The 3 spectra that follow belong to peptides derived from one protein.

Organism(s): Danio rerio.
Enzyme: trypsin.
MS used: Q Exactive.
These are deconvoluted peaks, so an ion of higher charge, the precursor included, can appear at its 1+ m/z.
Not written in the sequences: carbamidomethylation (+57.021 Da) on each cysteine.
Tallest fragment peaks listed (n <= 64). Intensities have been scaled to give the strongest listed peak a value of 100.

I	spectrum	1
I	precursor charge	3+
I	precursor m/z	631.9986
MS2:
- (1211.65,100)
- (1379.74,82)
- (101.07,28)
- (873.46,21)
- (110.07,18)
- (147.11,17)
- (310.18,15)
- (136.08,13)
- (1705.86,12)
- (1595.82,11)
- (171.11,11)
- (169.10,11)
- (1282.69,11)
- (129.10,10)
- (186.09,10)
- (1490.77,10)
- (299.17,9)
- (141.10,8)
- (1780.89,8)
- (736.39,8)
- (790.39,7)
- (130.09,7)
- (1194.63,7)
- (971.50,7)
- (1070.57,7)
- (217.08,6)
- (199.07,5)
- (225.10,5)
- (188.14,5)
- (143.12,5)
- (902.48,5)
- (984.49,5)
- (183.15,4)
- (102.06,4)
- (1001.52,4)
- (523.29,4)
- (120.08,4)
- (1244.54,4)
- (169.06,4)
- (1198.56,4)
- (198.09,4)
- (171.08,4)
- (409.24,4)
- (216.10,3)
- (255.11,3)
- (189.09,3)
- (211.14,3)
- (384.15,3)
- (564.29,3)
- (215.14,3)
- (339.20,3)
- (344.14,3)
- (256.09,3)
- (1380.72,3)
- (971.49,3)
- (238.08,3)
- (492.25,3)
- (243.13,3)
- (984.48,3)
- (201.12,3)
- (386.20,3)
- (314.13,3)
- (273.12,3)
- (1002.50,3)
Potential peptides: {"LGQSEPAPLQHNVNVYK": "secure, 99%"}
Assigned peaks: 147.11: y1 | 310.18: y2 | 409.24: y3 | 523.29: y4 | 736.39: y6 | 873.46: y7 | 1001.52: y8 | 1211.65: y10 | 1282.69: y11 | 1379.74: y12 | 1595.82: y14 | 1780.89: y16 | 171.11: b2 | 299.17: b3 | 386.20: b4 | 129.10: y1-H2O | 130.09: y1-NH3 | 984.49: y8-NH3 | 1194.63: y10-NH3 | 1490.77: y13-H2O | 1705.86: y15-H2O | 143.12: a2 | 141.10: internal-PA-CO | 169.10: internal-PA | 183.15: internal-PL-CO | 186.09: internal-GQ | 189.09: internal-SE-CO | 198.09: internal-QS-H2O | 199.07: internal-SE-H2O | 211.14: internal-PL | 216.10: internal-QS | 217.08: internal-SE | 255.11: internal-GQS-H2O | 273.12: internal-GQS | 314.13: internal-SEP | 339.20: internal-PLQ | 101.07: immonium Q | 102.06: immonium E | 110.07: immonium H | 136.08: immonium Y

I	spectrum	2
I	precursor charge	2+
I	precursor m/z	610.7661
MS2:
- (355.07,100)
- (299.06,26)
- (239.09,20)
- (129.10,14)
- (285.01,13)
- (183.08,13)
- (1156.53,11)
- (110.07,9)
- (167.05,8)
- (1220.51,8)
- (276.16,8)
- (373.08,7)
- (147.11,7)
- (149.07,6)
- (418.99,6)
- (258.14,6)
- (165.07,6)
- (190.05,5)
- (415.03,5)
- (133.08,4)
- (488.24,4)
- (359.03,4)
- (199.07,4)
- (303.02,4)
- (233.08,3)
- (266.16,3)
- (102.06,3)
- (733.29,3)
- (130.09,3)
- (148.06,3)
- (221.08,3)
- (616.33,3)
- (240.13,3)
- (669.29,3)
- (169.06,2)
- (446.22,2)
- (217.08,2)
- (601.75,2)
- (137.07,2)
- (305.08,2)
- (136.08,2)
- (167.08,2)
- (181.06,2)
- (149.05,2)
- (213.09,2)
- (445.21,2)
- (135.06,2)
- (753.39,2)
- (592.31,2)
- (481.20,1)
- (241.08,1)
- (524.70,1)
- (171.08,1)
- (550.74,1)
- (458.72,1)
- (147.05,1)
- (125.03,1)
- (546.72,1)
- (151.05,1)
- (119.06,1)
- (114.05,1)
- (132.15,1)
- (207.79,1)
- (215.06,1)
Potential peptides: {"[Acetyl]-M[Oxidation]DYHKPDEK": "secure, 99%"}
Assigned peaks: 147.11: y1 | 276.16: y2 | 488.24: y4 | 616.33: y5 | 753.39: y6 | 458.72: y7(2+) | 190.05: b1 | 305.08: b2 | 733.29: b5 | 129.10: y1-H2O | 130.09: y1-NH3 | 258.14: y2-H2O | 241.08: b2-CH4SO | 601.75: prec-H2O(2+) | 102.06: immonium E | 110.07: immonium H | 136.08: immonium Y

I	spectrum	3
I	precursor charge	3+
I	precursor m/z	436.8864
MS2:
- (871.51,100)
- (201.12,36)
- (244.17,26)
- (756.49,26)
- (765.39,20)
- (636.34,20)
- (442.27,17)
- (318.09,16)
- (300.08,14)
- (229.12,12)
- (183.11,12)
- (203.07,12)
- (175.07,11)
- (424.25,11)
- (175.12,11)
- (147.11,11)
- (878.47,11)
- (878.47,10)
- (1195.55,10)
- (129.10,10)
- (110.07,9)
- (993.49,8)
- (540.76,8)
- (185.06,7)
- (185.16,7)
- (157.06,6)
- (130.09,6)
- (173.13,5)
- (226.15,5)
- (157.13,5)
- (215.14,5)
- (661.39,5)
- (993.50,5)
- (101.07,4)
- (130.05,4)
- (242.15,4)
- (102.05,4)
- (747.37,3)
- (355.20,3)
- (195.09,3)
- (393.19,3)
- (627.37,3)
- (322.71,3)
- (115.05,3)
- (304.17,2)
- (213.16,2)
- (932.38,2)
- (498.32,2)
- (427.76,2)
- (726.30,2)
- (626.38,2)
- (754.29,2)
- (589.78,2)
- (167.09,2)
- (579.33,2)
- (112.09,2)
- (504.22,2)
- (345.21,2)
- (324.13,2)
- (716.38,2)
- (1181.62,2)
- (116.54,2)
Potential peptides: {"IDSDLEGHPTPK": "secure, 99%"}
Assigned peaks: 147.11: y1 | 244.17: y2 | 345.21: y3 | 442.27: y4 | 579.33: y5 | 636.34: y6 | 765.39: y7 | 878.47: y8 | 993.50: y9 | 540.76: y10(2+) | 1195.55: y11 | 229.12: b2 | 129.10: y1-H2O | 130.09: y1-NH3 | 226.15: y2-H2O | 424.25: y4-H2O | 747.37: y7-H2O | 201.12: a2 | 300.08: internal-DSD-H2O | 318.09: internal-DSD | 324.13: internal-EGH | 393.19: internal-GHPT | 102.05: immonium E | 110.07: immonium H

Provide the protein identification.
transketolase (tktb, Q6PHI8).

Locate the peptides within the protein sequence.
MDYHKPDEK (1-9), IDSDLEGHPTPK (102-113), LGQSEPAPLQHNVNVYK (186-202).

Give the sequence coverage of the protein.
38 out of 625 residues (6%).